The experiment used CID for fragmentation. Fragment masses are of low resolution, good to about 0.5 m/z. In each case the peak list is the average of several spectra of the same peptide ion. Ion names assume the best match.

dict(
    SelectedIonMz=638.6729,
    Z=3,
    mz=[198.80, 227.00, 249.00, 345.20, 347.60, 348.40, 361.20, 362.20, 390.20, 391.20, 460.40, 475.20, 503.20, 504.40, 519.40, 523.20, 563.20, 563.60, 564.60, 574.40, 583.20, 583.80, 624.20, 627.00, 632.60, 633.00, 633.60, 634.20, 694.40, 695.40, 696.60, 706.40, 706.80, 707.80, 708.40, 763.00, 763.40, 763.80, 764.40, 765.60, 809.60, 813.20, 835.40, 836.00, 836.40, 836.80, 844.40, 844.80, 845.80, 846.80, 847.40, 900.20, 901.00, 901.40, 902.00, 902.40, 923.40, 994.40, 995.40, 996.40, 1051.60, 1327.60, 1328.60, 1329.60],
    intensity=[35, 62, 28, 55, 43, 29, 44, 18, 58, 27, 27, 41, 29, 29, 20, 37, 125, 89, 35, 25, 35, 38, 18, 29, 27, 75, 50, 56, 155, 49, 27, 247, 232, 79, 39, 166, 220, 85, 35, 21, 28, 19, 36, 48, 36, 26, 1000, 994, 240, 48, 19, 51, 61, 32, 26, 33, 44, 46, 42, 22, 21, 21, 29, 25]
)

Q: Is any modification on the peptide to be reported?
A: No reportable modification.

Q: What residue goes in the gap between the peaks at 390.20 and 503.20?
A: The gap is 113.00, which matches leucine or isoleucine (L/I), residue mass 113.08.

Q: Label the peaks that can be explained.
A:
y3 +TIK	361.20
y4 +V	460.40
y6 +PH	694.40
y8 +ND	923.40
y10++ +EI	583.20
y12++ +MD	706.40
y13++ +L	763.00
y14++ +Y	844.40
y14+++	563.20
y15++ +L	901.00
b3 +ILY	390.20
b4 +L	503.20
y6 isotope	695.40

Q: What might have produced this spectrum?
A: ILYLMDEINDPHVTIK
Conf.: 99%

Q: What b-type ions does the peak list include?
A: b3 and b4.

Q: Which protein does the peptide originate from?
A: Cytochrome c oxidase subunit 2 (mt-co2, Q9MIY7), residues 83 to 98.